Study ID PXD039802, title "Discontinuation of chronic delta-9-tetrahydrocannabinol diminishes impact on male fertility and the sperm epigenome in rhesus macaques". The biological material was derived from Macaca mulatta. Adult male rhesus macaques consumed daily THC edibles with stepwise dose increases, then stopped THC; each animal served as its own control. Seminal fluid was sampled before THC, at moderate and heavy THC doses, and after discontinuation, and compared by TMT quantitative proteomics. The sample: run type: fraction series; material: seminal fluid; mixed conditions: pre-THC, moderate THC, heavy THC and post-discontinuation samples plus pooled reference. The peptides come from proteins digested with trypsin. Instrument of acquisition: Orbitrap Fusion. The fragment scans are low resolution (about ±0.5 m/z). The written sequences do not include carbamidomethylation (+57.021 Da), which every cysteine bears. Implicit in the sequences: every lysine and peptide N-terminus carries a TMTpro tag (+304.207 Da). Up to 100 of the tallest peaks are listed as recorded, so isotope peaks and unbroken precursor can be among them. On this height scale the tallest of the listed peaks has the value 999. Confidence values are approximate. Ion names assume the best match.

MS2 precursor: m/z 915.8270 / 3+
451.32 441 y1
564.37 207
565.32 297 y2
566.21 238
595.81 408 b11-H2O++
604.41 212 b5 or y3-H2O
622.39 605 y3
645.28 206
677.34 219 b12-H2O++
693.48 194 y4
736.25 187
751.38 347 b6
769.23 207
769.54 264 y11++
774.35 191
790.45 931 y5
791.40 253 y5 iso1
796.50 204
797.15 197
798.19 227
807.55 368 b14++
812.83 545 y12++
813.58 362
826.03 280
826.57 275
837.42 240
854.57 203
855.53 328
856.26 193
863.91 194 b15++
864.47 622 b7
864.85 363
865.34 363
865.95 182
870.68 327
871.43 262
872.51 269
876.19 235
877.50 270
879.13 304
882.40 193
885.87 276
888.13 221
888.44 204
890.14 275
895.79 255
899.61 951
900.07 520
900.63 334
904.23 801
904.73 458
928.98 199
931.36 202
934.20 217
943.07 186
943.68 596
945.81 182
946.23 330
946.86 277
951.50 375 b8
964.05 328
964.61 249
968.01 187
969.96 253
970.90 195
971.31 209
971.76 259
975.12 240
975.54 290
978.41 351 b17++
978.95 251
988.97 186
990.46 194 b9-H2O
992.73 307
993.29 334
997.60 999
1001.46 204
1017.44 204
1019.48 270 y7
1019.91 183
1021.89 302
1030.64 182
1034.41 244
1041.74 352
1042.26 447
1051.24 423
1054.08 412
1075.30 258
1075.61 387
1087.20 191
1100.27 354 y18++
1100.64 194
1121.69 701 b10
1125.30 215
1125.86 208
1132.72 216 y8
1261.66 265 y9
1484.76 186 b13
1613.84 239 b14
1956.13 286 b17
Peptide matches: {"GGGAGFISGLSYLELDNPAGNK": "firm"}
Formula: C110[13C]14H195N27[15N]4O38; Calculated monoisotopic mass: 2744.4630 Da; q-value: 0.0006; Stretches of unproven order: G1-A4, G5-F6, G9-L10, Y12-L13, D16-N17